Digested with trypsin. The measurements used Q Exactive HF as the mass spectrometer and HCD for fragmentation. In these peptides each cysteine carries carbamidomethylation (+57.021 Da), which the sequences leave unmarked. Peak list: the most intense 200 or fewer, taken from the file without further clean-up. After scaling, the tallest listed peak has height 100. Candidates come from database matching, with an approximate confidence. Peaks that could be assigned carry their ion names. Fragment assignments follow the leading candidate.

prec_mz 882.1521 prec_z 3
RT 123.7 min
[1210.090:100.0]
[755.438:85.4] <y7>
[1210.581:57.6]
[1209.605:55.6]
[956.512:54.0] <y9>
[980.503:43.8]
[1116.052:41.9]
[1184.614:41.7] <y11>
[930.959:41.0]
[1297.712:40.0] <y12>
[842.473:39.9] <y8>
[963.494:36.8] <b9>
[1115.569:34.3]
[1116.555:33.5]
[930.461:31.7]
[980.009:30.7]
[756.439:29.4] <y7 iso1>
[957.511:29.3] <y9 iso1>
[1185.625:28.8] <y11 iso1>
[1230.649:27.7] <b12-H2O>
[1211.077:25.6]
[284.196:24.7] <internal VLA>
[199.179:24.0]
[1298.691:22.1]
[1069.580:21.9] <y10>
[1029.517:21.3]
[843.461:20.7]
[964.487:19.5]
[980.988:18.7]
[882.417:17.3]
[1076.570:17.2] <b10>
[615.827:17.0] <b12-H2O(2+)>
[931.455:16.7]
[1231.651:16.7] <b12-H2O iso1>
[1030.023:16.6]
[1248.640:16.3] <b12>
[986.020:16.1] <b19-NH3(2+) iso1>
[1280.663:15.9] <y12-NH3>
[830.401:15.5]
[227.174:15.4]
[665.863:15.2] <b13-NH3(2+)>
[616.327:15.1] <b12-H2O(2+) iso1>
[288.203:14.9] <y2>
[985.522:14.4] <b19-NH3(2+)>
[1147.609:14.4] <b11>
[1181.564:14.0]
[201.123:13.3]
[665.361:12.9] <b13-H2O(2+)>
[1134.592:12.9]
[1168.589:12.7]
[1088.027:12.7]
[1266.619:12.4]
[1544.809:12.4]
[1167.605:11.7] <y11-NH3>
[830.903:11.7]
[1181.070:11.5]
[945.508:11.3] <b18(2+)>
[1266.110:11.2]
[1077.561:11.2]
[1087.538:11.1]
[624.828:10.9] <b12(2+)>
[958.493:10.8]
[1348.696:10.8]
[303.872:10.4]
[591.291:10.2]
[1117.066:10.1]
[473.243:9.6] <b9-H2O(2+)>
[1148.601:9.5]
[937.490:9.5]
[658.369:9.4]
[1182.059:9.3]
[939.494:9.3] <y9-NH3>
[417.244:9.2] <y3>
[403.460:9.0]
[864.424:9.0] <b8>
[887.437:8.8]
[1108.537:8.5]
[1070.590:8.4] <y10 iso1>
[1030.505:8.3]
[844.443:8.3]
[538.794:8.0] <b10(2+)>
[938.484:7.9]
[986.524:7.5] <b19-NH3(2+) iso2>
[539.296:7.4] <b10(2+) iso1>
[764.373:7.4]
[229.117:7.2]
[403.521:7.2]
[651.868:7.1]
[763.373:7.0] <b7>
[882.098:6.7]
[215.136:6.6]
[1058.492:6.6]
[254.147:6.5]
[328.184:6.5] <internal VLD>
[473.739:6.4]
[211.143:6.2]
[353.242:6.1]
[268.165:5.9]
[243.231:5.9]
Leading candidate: KLDAMGFTVLATVLDLNSPGALELR [0.99]
Calculated monoisotopic mass: 2643.4306 Da
Mass error: +1.5 ppm
Matched intensity: 41%
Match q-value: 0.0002
Measured neutral mass: 2643.434 Da
Order taken from the database: K1-F7, P19-L22, L24-R25